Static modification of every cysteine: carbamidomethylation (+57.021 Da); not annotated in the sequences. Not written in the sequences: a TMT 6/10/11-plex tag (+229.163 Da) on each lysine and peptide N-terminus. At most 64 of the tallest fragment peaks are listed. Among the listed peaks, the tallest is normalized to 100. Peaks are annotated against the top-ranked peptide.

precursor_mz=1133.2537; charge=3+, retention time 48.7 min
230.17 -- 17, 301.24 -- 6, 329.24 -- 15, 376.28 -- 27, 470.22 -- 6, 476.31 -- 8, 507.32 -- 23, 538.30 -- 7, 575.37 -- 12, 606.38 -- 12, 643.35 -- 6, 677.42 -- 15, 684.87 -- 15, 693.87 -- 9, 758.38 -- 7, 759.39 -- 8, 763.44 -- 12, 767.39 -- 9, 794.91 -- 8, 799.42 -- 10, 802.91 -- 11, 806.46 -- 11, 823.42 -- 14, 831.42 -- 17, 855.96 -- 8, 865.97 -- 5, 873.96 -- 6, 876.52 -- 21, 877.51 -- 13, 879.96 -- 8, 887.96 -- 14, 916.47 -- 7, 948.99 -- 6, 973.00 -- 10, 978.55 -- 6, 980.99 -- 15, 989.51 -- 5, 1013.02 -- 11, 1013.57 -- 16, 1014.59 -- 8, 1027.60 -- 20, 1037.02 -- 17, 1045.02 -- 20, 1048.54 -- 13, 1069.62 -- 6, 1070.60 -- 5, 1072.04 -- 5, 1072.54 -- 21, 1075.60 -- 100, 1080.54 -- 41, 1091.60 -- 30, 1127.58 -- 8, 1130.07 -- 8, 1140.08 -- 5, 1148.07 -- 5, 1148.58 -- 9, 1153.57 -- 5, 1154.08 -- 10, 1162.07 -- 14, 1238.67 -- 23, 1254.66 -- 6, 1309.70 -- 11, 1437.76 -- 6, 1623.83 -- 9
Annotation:
y1 376.28
y2 507.32
y3 606.38
y4 677.42
y5 806.46
y7 978.55
y8 1075.60
y8 2+ 538.30
y9 1238.67
y10 1309.70
y11 1437.76
y13 1623.83
b1 329.24
b2 476.31
b3 575.37
b5 763.44
b6 876.52
b8 1070.60
b11 2+ 643.35
b12 2+ 693.87
b13 2+ 767.39
b14 2+ 802.91
b15 2+ 831.42
b16 2+ 887.96
b17 2+ 916.47
b18 2+ 980.99
b19 2+ 1045.02
b20 2+ 1080.54
b21 2+ 1162.07
b12-H2O 2+ 684.87
b13-H2O 2+ 758.38
b20-NH3 2+ 1072.04
a1 301.24
precursor-NH3 3+ 1127.58
int PTAEA 470.22
whole tag 230.17
Plausible peptides: {"VFVGMLHGGTGTM[+15.9949]AGLGEQAYPTAEAVMK": "confident"}
Modified residues: oxidation on M13
Chemical formula: C144[13C]8H243N35[15N]2O44S3
Monoisotopic mass: 3396.7286 Da
Explained intensity: 65%
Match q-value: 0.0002
Stretches of unproven order: G4-M5, H7-G8, G9-G11, T23-A24

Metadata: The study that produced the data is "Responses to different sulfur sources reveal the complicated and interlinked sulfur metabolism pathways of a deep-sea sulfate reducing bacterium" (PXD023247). Source species: Oceanidesulfovibrio marinus. Conditions of this sample: run type: fraction series; strain: CS1; material: cells. For digestion, trypsin was used. Instrument: Q Exactive Plus (fragmentation by HCD).